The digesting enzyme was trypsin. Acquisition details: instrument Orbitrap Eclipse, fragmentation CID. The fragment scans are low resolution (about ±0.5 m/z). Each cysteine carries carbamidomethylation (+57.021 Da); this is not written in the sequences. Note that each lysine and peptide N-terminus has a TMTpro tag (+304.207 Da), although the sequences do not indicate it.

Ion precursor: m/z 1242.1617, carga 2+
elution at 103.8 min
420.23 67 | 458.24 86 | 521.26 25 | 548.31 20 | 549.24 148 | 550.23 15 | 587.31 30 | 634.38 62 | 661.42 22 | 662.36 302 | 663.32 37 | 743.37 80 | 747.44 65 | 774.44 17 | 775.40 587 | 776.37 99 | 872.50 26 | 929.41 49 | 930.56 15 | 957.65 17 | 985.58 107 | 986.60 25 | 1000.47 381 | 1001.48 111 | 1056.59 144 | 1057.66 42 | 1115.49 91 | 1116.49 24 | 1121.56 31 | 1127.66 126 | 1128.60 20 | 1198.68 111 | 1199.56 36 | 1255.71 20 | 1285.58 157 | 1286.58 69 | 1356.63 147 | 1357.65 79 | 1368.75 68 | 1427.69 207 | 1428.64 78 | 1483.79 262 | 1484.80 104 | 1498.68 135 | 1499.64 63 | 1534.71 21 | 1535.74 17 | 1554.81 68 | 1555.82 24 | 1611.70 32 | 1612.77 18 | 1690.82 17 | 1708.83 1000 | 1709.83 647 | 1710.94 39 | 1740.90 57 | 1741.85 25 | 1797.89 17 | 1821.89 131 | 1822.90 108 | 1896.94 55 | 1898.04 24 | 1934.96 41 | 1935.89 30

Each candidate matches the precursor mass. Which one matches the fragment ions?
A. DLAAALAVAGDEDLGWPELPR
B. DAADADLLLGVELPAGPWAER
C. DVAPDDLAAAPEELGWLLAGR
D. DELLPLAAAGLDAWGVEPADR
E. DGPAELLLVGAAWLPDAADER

Answer: D
The b and y ions that match come to 3 for A, 1 for B, 1 for C, 30 for D and 6 for E.

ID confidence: 0.99
Identified fragments: 420.23 (b1+); 458.24 (y4+); 521.26 (a2+); 549.24 (b2+); 550.23 (b2+ iso1); 587.31 (y5+); 634.38 (a3+); 662.36 (b3+); 663.32 (b3+ iso1); 743.37 (y7+); 747.44 (a4+); 775.40 (b4+); 776.37 (b4+ iso1); 872.50 (b5+); 929.41 (y8+); 930.56 (y8+ iso1); 957.65 (a6+); 985.58 (b6+); 986.60 (b6+ iso1); 1000.47 (y9+); 1001.48 (y9+ iso1); 1056.59 (b7+); 1057.66 (b7+ iso1); 1115.49 (y10+); 1116.49 (y10+ iso1); 1127.66 (b8+); 1128.60 (b8+ iso1); 1198.68 (b9+); 1199.56 (b9+ iso1); 1255.71 (b10+); 1285.58 (y12+); 1286.58 (y12+ iso1); 1356.63 (y13+); 1357.65 (y13+ iso1); 1368.75 (b11+); 1427.69 (y14+); 1428.64 (y14+ iso1); 1483.79 (b12+); 1484.80 (b12+ iso1); 1498.68 (y15+); 1499.64 (y15+ iso1); 1554.81 (b13+); 1555.82 (b13+ iso1); 1611.70 (y16+); 1612.77 (y16+ iso1); 1690.82 (y17-H2O+); 1708.83 (y17+); 1709.83 (y17+ iso1); 1740.90 (b14+); 1741.85 (b14+ iso1); 1797.89 (b15+); 1821.89 (y18+); 1822.90 (y18+ iso1); 1896.94 (b16+); 1898.04 (b16+ iso1); 1934.96 (y19+); 1935.89 (y19+ iso1)